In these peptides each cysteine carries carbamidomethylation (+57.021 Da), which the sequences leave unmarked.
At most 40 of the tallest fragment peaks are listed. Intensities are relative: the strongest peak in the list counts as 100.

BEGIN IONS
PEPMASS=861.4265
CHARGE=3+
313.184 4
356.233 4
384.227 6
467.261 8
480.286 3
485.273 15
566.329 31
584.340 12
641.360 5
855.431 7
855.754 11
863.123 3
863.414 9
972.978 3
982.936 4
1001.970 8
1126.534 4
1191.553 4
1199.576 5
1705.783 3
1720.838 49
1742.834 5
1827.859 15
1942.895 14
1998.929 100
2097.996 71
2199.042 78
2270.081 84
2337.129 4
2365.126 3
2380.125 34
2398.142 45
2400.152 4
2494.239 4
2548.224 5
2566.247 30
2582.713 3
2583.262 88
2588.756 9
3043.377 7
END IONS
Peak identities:
480.29 → y4
1827.86 → y14
1998.93 → y16 +GN
2098.00 → y17 +V
2199.04 → y18 +T
2270.08 → y19 +A
2398.14 → y20 +Q
1199.58 → y20²⁺
313.18 → b3 +ALQ
384.23 → b4 +A
485.27 → b5 +T
584.34 → b6 +V
641.36 → b7 +G
1126.53 → y19-H2O²⁺
2380.13 → y20-H2O
467.26 → b5-H2O
566.33 → b6-H2O
1705.78 → b15-H2O
356.23 → a4
855.43 → precursor-H2O³⁺
855.75 → precursor-NH3³⁺
Proposed peptides:
1) ALQATVGNSYK(+86.04)CNTEEHIFVSK	0.35
Observed mass: 2581.258 Da

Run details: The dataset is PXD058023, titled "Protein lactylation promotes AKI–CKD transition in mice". The sample was taken from Mus musculus. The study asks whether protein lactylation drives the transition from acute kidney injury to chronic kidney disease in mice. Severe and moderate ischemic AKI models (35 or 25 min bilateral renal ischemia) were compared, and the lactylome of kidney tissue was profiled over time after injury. Sample details: material: kidney. Enzymatic digestion was performed using trypsin. Mass spectrometer used: timsTOF Pro. These are deconvoluted peaks, so an ion of higher charge, the precursor included, can appear at its 1+ m/z.